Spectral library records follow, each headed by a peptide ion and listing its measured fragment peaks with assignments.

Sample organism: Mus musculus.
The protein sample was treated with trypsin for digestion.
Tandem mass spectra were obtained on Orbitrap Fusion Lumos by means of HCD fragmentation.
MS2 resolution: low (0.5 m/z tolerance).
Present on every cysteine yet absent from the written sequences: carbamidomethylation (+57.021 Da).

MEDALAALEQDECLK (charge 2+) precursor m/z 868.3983
129.2 <1693>
136.1 <6978>
171.2 <1471>
175.3 <1907>
187.2 <2148>
214.1 <1469>
233.1 <2676> "a2"
258.4 <1481>
260.3 <1586> "y2"
261.2 <3713> "b2"
272.3 <2419>
277.3 <1879>
285.1 <1407>
300.2 <2037>
301.3 <2383>
316.1 <2876>
333.2 <1497>
334.4 <10000>
369.4 <1874>
376.0 <4685> "b3"
405.3 <2421>
419.5 <6338>
420.4 <2644>
429.3 <1782>
445.9 <1719>
447.3 <9868> "b4"
448.4 <1545> "b4 M+1"
458.7 <1881>
488.5 <1707>
503.1 <2820>
515.3 <1534>
532.3 <4070>
549.1 <3875> "y4"
560.1 <3574> "b5"
561.2 <1423> "b5 M+1"
572.1 <1719>
573.2 <1678>
584.6 <1683>
586.1 <1555>
596.2 <1487>
636.1 <1541>
645.2 <1453> "y11 2+"
664.2 <3914> "y5"
665.3 <1503> "y5 M+1"
674.2 <1678>
684.2 <1918> "b7-H2O"
702.2 <2151> "b7"
712.4 <1753>
729.4 <1930>
730.6 <1632>
738.1 <1584>
757.1 <1536>
775.5 <2006>
783.7 <1595>
792.2 <2439> "y6"
1074.5 <1632>
1075.4 <1820>
1105.8 <1555>
1175.4 <2573>
1176.3 <5845> "y10"
1177.1 <3606>
1223.3 <1462>
1288.7 <3281>
1289.9 <4656>
Reliability: 0.99

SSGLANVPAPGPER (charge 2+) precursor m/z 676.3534
120.2 <541>
129.1 <1434>
143.1 <530>
175.2 <1524> "y1 or b2"
179.2 <944>
214.2 <765> "b3-H2O"
216.2 <2218>
226.2 <492>
229.2 <513>
232.2 <749> "b3"
255.2 <640>
273.2 <3584>
292.2 <4556>
317.3 <1045> "a4"
341.2 <551>
345.3 <1129> "b4"
358.3 <2218>
368.2 <566>
369.3 <820>
386.2 <5199>
398.2 <603>
399.2 <519>
405.2 <483>
410.1 <491>
416.2 <688> "b5"
418.1 <499>
455.3 <520>
462.1 <699>
471.3 <801>
481.3 <867>
482.5 <556>
495.1 <677>
499.4 <3075>
512.2 <498>
513.2 <1070> "b6-NH3"
514.2 <602>
530.4 <621> "b6"
537.8 <519>
539.0 <667>
548.3 <673>
555.3 <2440> "y5"
563.3 <631>
584.5 <515>
593.3 <508>
598.9 <651>
599.7 <810>
612.0 <705>
612.8 <1032>
625.9 <628>
627.4 <546>
628.5 <552>
629.6 <1864> "b7"
645.1 <489>
658.9 <848>
659.7 <1162>
660.7 <528>
661.4 <720>
662.4 <709>
665.3 <1373>
667.5 <582>
668.4 <1559>
671.6 <515>
723.4 <10000> "y7"
724.6 <3676>
Reliability: 0.99

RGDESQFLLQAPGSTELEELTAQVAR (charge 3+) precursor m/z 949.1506
120.2 <2076> "imm. F"
129.1 <1492> "a1"
130.0 <1997>
175.2 <1595> "y1"
187.2 <1561>
200.9 <1354>
233.3 <1372>
254.0 <4131>
261.9 <1696>
272.1 <1798>
274.2 <3794>
284.3 <1533>
286.3 <1761>
302.3 <7588>
313.1 <1355>
318.0 <1738>
332.2 <1538>
359.3 <1385>
371.1 <10000>
372.2 <1508>
375.4 <1542>
389.4 <4907>
390.3 <1547>
447.1 <1591>
449.0 <1417>
458.5 <1897>
467.3 <4417> "b8 2+"
473.4 <2244> "y4"
490.3 <1864>
508.4 <1609>
516.2 <2544>
518.2 <5630>
519.2 <2358>
523.8 <3918> "b9 2+"
526.2 <1587> "y5-H2O"
537.3 <1506>
543.3 <1641>
544.3 <3071> "y5"
558.0 <1587>
575.4 <3926>
601.3 <2006>
623.3 <2013> "b11 2+"
628.5 <1401>
645.1 <3618> "y6"
667.7 <1545>
672.0 <1666> "b12 2+"
673.3 <2319> "b6"
681.2 <7632>
682.1 <4543>
723.5 <1793>
738.3 <2474>
743.2 <2292>
755.2 <1523>
756.2 <1388>
758.3 <2390> "y7"
792.3 <1625>
801.0 <1847> "y15 2+"
846.5 <1406>
847.1 <1646>
1171.0 <1495>
1245.2 <2435>
1246.3 <2966>
1361.8 <7861>
1363.2 <3093>
Reliability: 0.99

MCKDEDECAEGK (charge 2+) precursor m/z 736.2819
104.0 <834>
129.1 <1442> "y1-H2O"
146.9 <548>
175.2 <724>
204.3 <1078> "y2"
240.2 <1039>
263.9 <724>
272.3 <390>
292.0 <1008> "b2"
315.3 <463>
316.2 <646> "y3-NH3"
333.3 <1026> "y3"
351.3 <1461>
360.0 <416>
368.0 <488>
391.5 <418>
401.2 <483>
426.0 <395>
426.6 <516>
444.9 <429>
458.1 <495>
462.3 <856>
480.1 <1548>
491.3 <684>
515.5 <389>
525.1 <389>
534.9 <649>
560.2 <405>
562.1 <693>
564.1 <722> "y5"
572.5 <625>
578.1 <415>
582.5 <399>
590.4 <2644>
591.4 <651>
607.1 <684>
621.3 <1072>
633.3 <484>
635.9 <596>
638.4 <742>
644.5 <434>
656.3 <394>
660.9 <393>
662.1 <579>
664.2 <599> "b5"
671.2 <1429> "y11 2+"
672.3 <2079>
684.5 <466>
691.0 <423>
693.1 <817> "y6"
694.2 <443> "y6 M+1"
700.9 <591>
705.3 <551>
715.3 <823>
716.3 <2157>
718.3 <7252>
719.3 <10000>
721.0 <625>
721.8 <1507>
726.7 <1524>
727.7 <822>
809.0 <451>
1052.9 <507>
1180.4 <824> "y10"
Reliability: 0.99